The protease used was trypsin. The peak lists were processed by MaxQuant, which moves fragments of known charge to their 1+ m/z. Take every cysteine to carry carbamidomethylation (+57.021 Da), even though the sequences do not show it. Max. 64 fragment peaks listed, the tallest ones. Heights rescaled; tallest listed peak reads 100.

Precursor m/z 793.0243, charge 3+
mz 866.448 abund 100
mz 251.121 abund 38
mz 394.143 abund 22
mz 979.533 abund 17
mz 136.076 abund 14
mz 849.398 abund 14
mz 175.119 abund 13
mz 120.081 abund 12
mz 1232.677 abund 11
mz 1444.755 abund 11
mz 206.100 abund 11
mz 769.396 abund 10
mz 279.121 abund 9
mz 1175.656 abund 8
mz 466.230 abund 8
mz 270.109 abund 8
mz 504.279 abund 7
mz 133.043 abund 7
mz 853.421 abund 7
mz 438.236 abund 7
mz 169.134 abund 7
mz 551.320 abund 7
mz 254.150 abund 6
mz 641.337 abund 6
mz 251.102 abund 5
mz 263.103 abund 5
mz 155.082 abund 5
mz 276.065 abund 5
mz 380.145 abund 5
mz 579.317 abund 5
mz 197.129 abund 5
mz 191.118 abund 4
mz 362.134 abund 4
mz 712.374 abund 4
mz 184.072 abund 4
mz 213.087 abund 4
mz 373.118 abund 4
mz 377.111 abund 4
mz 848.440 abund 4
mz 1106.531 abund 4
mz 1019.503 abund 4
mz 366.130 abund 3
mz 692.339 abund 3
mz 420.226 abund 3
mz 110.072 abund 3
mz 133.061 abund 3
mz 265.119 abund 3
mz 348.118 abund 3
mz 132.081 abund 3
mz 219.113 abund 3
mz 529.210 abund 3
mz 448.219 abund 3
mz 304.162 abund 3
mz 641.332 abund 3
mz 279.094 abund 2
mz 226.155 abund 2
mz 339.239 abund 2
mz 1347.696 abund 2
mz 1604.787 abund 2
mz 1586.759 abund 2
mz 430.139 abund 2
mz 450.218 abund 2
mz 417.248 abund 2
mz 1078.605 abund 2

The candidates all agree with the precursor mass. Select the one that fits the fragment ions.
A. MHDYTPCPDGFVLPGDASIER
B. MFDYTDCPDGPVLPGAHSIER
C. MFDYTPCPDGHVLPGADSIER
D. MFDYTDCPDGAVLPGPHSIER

B: MFDYTDCPDGPVLPGAHSIER. Counting the matched b and y ions gives 4 for A, 16 for B, 6 for C and 12 for D.

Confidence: firm
Peak identities: {"110.072": "H immonium", "120.081": "F immonium", "133.043": "C(cam) immonium", "136.076": "Y immonium", "155.082": "internal GP", "169.134": "internal PV-CO", "175.119": "y1", "197.129": "internal PV", "213.087": "internal PD", "251.121": "a2", "254.150": "internal GPV", "263.103": "internal FD", "265.119": "internal YT", "270.109": "internal PDG", "276.065": "internal DC", "304.162": "y2", "362.134": "internal DYT-H2O", "373.118": "internal DCP", "377.111": "internal TDC", "380.145": "internal DYT", "394.143": "b3", "417.248": "y3", "430.139": "internal CPDG", "466.230": "internal PDGPV", "504.279": "y4", "579.317": "internal PDGPVL", "641.337": "y5", "712.374": "y6", "769.396": "y7", "848.440": "y8-H2O", "866.448": "y8", "979.533": "y9", "1078.605": "y10", "1175.656": "y11", "1232.677": "y12", "1347.696": "y13", "1444.755": "y14", "1604.787": "y15"}